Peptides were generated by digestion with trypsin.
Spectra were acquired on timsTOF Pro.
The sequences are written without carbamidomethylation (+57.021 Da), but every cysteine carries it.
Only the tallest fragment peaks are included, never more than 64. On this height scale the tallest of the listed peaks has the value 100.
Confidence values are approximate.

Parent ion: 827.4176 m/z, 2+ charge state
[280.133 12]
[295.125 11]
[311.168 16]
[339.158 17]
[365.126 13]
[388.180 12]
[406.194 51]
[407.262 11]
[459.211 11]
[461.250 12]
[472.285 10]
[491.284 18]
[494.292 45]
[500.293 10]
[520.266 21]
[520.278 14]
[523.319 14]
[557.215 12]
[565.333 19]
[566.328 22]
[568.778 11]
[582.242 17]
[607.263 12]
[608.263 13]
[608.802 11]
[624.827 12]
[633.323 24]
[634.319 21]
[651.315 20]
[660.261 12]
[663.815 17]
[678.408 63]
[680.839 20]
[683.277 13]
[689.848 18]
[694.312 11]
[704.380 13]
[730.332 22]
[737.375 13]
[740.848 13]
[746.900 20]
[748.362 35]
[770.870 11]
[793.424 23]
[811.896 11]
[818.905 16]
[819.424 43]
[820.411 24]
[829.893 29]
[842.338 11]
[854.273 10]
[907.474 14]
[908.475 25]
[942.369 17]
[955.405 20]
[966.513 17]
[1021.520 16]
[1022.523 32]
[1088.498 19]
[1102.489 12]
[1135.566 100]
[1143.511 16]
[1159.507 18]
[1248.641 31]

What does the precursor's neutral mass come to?
Result 1652.821 Da; calc: (m/z − 1.00728) × 2.

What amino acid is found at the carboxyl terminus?
Lysine, i.e. K.

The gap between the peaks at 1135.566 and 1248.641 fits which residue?
The gap comes to 113.075. The residue that fits is leucine or isoleucine (L/I), residue mass 113.084.

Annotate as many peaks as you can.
{"407.262": "y3", "494.292": "y4", "565.333": "y5", "678.408": "y6", "907.474": "y8", "1021.520": "y9", "1135.566": "y10", "1248.641": "y11", "624.827": "y11++", "406.194": "b3", "633.323": "b5", "680.839": "y12-NH3++", "737.375": "y13-NH3++", "388.180": "b3-H2O", "730.332": "b6-NH3", "1143.511": "b10-NH3", "818.905": "p-NH3++"}

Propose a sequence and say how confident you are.
YLELNNNDIASFLK
How sure: 99%
Close rivals: -

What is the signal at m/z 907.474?
m/z 907.474: y8, the last 8 residues (NDIASFLK), charge 1+.

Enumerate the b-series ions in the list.
b3 and b5.